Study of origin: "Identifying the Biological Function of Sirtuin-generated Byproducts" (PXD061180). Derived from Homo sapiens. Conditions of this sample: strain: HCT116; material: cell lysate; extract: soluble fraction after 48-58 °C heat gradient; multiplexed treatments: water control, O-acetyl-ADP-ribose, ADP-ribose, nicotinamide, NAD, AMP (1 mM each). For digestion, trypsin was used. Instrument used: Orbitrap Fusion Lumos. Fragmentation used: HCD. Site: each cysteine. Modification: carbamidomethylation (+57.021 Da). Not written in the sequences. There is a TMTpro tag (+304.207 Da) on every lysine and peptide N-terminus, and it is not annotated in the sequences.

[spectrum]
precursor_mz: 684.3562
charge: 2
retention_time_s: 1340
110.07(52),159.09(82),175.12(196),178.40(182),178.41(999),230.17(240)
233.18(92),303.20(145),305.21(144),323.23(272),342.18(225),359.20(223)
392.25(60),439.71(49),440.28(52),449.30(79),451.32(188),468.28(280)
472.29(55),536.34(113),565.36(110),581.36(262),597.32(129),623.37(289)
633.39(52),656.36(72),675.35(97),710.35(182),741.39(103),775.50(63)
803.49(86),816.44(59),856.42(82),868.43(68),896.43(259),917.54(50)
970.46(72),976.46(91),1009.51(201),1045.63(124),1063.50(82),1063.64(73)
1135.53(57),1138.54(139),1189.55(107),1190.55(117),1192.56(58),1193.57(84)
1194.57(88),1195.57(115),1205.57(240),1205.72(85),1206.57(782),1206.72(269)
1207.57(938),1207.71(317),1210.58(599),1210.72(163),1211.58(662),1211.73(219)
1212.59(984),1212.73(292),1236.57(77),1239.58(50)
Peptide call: SCGTWLPSR
ID confidence: 0.85
Explained intensity: 15% | Protein: L-aminoadipate-semialdehyde dehydrogenase-phosphopantetheinyl transferase (AASDHPPT, Q9NRN7) | Residues: 22-30 | Peptide ends: one end was not made by the enzyme
Peak identities:
175.12,y1 +R
359.20,y3 +PS
472.29,y4 +L
816.44,y7 +GTW
976.46,y8 +C
392.25,b1 +S
710.35,b4 +CGT
896.43,b5 +W
1009.51,b6 +L
342.18,y3-17
868.43,a5
675.35,precursor-18^2+
159.09,Imm-W
305.21,cleaved tag